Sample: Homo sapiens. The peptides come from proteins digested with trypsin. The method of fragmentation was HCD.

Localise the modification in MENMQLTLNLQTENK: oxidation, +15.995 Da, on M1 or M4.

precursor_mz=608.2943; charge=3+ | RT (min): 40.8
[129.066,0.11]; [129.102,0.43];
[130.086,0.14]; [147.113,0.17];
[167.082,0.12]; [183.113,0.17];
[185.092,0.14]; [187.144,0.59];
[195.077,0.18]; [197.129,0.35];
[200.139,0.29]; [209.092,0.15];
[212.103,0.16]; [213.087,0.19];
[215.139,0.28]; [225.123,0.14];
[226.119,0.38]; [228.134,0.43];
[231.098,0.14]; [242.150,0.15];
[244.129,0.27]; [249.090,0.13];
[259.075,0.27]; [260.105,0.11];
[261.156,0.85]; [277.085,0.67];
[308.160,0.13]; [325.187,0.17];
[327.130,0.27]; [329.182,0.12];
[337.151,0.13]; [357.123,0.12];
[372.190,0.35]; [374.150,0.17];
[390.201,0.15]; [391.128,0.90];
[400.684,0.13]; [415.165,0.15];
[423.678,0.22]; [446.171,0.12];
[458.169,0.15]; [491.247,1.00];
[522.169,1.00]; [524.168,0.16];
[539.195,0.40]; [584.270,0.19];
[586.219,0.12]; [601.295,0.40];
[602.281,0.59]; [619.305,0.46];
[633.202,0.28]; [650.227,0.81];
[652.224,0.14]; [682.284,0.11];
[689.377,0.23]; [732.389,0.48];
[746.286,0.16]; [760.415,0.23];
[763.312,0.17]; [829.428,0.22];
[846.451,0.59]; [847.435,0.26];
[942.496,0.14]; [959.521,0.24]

Compatible with b2 at 277.085 and b3 at 391.128: M1. Not compatible: M4. The modification sits at M1, so the peptide is M[+15.9949]ENMQLTLNLQTENK.

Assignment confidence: 99%
Assignments: {"y1-H2O": 129.102, "y1-NH3": 130.086, "y1": 147.113, "internal-LT-CO": 187.144, "internal-LT-H2O": 197.129, "internal-LN-CO": 200.139, "b2-CH4SO": 213.087, "internal-LT": 215.139, "internal-LN": 228.134, "internal-TE": 231.098, "internal-QL": 242.150, "y2-NH3": 244.129, "a2": 249.090, "b2-H2O": 259.075, "internal-MQ": 260.105, "y2": 261.156, "b2": 277.085, "b3-CH4SO": 327.130, "internal-TLN": 329.182, "y3-H2O": 372.190, "internal-NMQ": 374.150, "y3": 390.201, "b3": 391.128, "b4-CH4SO": 458.169, "y4": 491.247, "b4": 522.169, "y5-H2O": 601.295, "y5": 619.305, "b5-NH3": 633.202, "b5": 650.227, "y6": 732.389, "b6-NH3": 746.286, "b6": 763.312, "y8-NH3": 942.496, "y8": 959.521}